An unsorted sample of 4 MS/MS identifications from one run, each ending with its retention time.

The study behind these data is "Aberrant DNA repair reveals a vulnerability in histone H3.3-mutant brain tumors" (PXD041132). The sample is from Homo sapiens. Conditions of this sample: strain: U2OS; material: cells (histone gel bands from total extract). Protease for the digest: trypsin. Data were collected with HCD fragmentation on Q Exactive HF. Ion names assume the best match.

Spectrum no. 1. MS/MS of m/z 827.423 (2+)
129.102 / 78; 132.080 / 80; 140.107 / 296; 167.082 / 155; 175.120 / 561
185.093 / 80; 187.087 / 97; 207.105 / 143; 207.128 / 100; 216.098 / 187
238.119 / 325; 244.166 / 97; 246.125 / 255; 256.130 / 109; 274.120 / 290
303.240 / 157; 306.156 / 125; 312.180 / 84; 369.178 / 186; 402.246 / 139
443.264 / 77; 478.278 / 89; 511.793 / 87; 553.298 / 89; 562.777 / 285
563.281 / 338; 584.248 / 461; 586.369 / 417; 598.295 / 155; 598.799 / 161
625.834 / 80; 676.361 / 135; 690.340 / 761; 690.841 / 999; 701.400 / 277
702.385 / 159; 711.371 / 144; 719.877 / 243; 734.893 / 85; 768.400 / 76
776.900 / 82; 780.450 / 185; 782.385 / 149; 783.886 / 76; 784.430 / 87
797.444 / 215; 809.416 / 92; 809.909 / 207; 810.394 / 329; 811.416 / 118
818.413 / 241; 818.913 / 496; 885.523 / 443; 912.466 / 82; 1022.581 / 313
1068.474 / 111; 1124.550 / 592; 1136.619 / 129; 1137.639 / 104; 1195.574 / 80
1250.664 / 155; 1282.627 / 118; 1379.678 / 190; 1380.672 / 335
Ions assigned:
y1 175.120
y3 402.246
y4 586.369
y5 701.400
y6 885.523
y6++ 443.264
y7 1022.581
y7++ 511.793
y8 1136.619
y9 1250.664
y9++ 625.834
y10++ 676.361
y11++ 719.877
y12++ 776.900
b2 216.098
b9 1068.474
y11-NH3++ 711.371
precursor-H2O++ 818.413
precursor-NH3++ 818.913
Proposed sequence: TNSTNNHK(prop)DK(prop)NLR (prob. 90%)
RT: 34.5 min

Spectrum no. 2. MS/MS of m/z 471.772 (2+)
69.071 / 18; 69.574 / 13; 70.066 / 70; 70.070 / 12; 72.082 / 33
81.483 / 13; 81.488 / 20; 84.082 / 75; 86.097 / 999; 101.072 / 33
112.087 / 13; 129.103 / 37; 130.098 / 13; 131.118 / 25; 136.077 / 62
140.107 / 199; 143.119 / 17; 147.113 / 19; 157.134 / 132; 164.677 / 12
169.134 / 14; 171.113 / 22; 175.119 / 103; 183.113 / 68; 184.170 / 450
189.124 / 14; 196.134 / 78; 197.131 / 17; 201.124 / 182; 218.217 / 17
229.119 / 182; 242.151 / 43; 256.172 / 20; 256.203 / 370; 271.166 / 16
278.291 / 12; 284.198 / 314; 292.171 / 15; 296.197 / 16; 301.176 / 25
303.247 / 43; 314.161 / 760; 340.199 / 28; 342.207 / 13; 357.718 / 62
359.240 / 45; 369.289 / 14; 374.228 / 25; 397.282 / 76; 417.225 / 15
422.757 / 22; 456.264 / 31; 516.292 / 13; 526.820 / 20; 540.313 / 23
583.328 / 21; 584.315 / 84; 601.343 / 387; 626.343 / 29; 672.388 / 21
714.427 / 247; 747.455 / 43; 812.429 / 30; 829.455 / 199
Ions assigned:
y1 175.119
y2 359.240
y4 601.343
y4++ 301.176
y5 714.427
y5++ 357.718
y6 829.455
b2 229.119
b3 342.207
y6-NH3 812.429
a2 201.124
internal IQ 242.151
internal IQNK(prop) 540.313
Imm-L/I 86.097
Imm-Q 101.072
Imm-R-NH3 112.087
Proposed sequence: LDIQNK(prop)R (prob. 85%); or something else (prob. 15%)
RT: 39.0 min

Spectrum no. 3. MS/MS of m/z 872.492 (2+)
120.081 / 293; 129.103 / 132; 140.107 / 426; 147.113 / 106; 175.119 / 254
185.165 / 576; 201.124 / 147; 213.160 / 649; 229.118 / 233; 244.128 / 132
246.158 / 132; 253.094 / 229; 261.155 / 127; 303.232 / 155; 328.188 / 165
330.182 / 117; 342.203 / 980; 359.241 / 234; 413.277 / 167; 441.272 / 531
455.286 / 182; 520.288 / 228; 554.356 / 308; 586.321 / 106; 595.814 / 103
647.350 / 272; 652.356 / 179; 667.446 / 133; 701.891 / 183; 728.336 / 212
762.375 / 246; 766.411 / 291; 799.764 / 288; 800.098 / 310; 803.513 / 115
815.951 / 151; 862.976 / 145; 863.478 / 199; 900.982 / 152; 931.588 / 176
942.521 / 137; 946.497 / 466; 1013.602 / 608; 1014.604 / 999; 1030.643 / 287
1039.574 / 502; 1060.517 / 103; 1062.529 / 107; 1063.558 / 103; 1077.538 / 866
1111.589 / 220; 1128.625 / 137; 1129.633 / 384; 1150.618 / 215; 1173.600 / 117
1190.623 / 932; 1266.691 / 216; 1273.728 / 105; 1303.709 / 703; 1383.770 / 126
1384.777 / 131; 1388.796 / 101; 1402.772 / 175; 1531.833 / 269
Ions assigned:
y1 147.113
y2 261.155
y5 647.350
y6 762.375
y7 946.497
y8 1077.538
y9 1190.623
y9++ 595.814
y10 1303.709
y10++ 652.356
y11 1402.772
y11++ 701.891
y12++ 766.411
y13++ 815.951
b2 213.160
b3 342.203
b4 441.272
b5 554.356
b6 667.446
y1-H2O 129.103
y2-NH3 244.128
y8-NH3 1060.517
y9-NH3 1173.600
a2 185.165
a4 413.277
precursor-H2O++ 863.478
internal VE-CO 201.124
internal VE 229.118
internal VEV 328.188
internal EVLL 455.286
Proposed sequence: IVEVLLMK(prop)DRETNK (prob. 90%)
RT: 55.4 min

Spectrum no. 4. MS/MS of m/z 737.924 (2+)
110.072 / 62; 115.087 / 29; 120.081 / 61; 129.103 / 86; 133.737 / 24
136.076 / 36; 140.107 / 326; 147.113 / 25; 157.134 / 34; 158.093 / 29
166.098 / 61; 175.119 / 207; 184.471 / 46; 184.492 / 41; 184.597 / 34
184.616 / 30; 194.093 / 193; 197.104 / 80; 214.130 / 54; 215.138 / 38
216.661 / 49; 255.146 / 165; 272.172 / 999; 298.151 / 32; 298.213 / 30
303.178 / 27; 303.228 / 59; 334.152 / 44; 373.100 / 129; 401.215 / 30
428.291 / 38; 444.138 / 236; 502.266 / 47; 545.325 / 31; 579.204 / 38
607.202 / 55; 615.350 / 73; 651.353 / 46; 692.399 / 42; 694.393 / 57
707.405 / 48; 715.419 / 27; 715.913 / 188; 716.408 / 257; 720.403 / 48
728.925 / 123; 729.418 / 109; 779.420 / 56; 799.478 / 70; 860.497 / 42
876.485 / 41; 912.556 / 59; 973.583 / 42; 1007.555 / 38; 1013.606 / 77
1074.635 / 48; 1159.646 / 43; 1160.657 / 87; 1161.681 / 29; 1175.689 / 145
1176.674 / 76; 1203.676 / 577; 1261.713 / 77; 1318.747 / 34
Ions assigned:
y1 175.119
y2 272.172
y3 401.215
y4 502.266
y5 615.350
y6 799.478
y7 912.556
y8 1013.606
y9 1160.657
y10 1261.713
b2 214.130
b7 860.497
b8 973.583
b9 1074.635
b10 1203.676
y1-NH3 158.093
y2-NH3 255.146
b2-NH3 197.104
b3-NH3 298.151
precursor-H2O++ 728.925
precursor-NH3++ 729.418
internal TL 215.138
internal LK(prop) 298.213
Imm-F 120.081
Proposed sequence: GRTFTLK(prop)LTEPR (prob. 90%)
RT: 52.1 min